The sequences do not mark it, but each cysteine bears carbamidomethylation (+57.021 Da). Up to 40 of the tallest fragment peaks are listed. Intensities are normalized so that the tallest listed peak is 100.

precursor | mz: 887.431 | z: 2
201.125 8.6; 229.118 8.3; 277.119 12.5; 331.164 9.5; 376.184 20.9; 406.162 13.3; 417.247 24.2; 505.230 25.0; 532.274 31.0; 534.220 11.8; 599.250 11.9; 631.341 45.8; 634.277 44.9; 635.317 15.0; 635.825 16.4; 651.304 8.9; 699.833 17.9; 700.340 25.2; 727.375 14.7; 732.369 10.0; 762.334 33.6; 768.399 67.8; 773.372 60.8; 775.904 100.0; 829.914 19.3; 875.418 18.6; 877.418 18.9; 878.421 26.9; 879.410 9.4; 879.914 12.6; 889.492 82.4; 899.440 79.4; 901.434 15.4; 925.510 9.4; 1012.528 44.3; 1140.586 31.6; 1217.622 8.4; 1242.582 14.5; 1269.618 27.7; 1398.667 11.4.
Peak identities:
417.247,y3 +IER
532.274,y4 +D
631.341,y5 +V
768.399,y6 +H
899.440,y7 +M
1012.528,y8 +L
1140.586,y9 +Q
1269.618,y10 +E
635.317,y10^2
1398.667,y11 +E
699.833,y11^2
773.372,y12^2 +F
829.914,y13^2 +L
229.118,b2 +DL
376.184,b3 +F
505.230,b4 +E
634.277,b5 +E
762.334,b6 +Q
875.418,b7 +L
1242.582,b10 +MHV
201.125,a2
878.421,precursor-H2O^2
277.119,int. FE
406.162,int. FEE
534.220,int. FEEQ
635.825,y10^2 M+1
700.340,y11^2 M+1
Putative peptide: DLFEEQLMHVDIER
Match probability: 99%
Runners-up: none found
Mods: none
Calculated mass: 1772.8403 Da
Precursor neutral mass: 1772.847 Da

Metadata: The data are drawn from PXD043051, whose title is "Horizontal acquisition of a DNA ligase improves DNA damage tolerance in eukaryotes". The sample was prepared from Adineta vaga. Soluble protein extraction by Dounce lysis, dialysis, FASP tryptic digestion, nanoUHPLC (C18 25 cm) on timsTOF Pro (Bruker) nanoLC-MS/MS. The sample was digested using trypsin. Instrument: timsTOF Pro.